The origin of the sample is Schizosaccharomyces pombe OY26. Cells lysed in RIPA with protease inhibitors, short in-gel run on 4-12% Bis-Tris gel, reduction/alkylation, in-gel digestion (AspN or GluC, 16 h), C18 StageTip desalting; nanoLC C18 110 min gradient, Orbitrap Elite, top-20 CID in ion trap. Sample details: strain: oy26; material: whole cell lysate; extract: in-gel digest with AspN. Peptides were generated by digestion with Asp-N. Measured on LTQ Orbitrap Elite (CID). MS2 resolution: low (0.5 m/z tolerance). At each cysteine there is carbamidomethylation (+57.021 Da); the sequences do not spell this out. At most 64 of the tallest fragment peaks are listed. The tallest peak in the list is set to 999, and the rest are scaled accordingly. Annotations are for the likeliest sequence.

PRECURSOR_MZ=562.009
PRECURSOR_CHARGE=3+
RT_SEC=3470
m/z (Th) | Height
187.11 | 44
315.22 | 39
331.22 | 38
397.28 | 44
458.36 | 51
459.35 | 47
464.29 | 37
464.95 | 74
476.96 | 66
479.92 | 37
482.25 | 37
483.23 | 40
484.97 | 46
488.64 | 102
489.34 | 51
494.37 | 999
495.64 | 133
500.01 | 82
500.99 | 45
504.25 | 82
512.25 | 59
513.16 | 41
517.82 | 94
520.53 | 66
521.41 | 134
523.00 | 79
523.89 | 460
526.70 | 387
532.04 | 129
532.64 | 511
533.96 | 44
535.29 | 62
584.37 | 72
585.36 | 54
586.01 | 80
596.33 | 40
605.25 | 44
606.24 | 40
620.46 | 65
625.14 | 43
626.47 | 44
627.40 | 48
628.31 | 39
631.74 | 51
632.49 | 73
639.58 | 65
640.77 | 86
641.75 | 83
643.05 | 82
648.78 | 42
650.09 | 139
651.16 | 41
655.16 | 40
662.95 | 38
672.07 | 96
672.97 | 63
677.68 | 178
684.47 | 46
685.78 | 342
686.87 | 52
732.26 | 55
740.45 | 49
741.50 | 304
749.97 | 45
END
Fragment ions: y3 331.22, y9++ 521.41, y11++ 650.09, y12++ 685.78, y13+++ 500.01, y14+++ 523.89, b2 187.11, b3 315.22, b12++ 677.68, b13++ 741.50, b14+++ 532.64
Candidate peptides:
1. DAQAKELTVRIKKLA (0.99)
Molecular formula: C74H134N22O22
Bonds covered: 8 of 14
Protein: Homocitrate synthase, mitochondrial (lys4, Q9Y823)
Protein's organism: Schizosaccharomyces pombe
Residues whose order the peaks leave open: K5-E6, L7-K12